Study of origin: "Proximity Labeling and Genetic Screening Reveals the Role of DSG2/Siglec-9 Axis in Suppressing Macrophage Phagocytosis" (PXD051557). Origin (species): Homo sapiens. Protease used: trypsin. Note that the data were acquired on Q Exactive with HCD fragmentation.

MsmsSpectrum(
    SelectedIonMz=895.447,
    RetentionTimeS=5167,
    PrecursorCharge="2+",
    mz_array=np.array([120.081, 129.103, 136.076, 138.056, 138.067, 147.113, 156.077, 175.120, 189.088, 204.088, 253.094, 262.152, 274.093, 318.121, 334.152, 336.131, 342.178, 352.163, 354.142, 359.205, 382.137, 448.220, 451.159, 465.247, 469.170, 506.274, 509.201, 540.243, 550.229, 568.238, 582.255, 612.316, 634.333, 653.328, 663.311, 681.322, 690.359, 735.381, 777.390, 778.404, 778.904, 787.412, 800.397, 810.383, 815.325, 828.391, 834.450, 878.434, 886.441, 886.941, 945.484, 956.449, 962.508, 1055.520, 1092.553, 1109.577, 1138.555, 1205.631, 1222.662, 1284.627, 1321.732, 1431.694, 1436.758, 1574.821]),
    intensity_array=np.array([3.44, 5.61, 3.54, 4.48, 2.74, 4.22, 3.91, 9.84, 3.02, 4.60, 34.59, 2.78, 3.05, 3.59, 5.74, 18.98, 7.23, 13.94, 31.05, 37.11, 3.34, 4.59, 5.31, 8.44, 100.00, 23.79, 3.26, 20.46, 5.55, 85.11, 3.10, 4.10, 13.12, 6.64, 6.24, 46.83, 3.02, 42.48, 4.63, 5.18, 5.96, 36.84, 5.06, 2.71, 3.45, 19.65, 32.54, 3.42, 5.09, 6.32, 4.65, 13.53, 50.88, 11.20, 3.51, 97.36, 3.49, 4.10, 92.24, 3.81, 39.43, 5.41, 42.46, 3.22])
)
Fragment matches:
y1 +R 175.120
y2 +S 262.152
y3 +P 359.205
y4 +F 506.274
y5 +Q 634.333
y6 +T 735.381
y7 +V 834.450
y8 +Q 962.508
y9 +F 1109.577
y10 +L 1222.662
y11 +V 1321.732
y12 +D 1436.758
y13 2+ +H 787.412
b3 +SEH 354.142
b4 +D 469.170
b5 +V 568.238
b6 +L 681.322
b7 +F 828.391
b8 +Q 956.449
b9 +V 1055.520
b11 +TQ 1284.627
b12 +F 1431.694
y3-NH3 342.178
y8-NH3 945.484
y9-NH3 1092.553
y10-NH3 1205.631
y13-H2O 2+ 778.404
y13-NH3 2+ 778.904
b3-H2O 336.131
b4-H2O 451.159
b5-H2O 550.229
b6-H2O 663.311
b7-H2O 810.383
b10-H2O 1138.555
a2 189.088
a5 540.243
a6 653.328
a7 800.397
prec-H2O 2+ 886.441
prec-NH3 2+ 886.941
HD internal 253.094
HDV internal 352.163
EHD internal 382.137
HDVL internal 465.247
Imm-F 120.081
Rank 1: SEHDVLFQVTQFPSR
Confidence: 99%
Alternatives: none in contention
Formula: C80H120N22O25
Calculated mass: 1788.8795 Da
Explained intensity: 93%
Cleavages seen: 13 of 14
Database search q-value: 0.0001
Source protein: Chondroitin sulfate proteoglycan 4 (CSPG4, Q6UVK1)
Organism: Homo sapiens
Order not fixed by the main ion series: S1-E2